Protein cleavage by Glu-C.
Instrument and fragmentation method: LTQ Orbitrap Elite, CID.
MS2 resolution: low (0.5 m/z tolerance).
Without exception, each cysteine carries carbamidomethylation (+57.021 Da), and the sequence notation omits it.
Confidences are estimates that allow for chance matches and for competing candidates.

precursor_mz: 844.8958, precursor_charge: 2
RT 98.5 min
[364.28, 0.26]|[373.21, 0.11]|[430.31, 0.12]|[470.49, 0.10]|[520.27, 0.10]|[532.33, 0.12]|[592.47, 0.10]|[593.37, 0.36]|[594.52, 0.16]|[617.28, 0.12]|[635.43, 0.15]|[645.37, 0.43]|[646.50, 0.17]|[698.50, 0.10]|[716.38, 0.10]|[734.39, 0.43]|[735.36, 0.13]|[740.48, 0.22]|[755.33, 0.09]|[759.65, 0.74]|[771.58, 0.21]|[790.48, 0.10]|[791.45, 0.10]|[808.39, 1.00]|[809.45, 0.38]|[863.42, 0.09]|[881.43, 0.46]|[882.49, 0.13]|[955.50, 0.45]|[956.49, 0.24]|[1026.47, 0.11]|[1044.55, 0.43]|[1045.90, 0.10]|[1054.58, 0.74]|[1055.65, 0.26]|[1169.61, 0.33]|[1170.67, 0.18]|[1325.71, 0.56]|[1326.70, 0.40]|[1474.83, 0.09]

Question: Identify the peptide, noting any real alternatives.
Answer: SQKGMLYFVDGVTDE [very strong]

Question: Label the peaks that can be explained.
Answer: 364.28: y3, 520.27: y5, 635.43: y6, 734.39: y7, 881.43: y8, 1044.55: y9, 532.33: b5, 645.37: b6, 808.39: b7, 955.50: b8, 1054.58: b9, 1169.61: b10, 1325.71: b12, 771.58: b14^2, 617.28: y6-18, 716.38: y7-18, 863.42: y8-18, 1026.47: y9-18, 790.48: b7-18, 791.45: b7-17, 373.21: a4, 646.50: b6 13C, 735.36: y7 13C, 809.45: b7 13C, 882.49: y8 13C, 956.49: b8 13C, 1055.65: b9 13C, 1170.67: b10 13C, 1326.70: b12 13C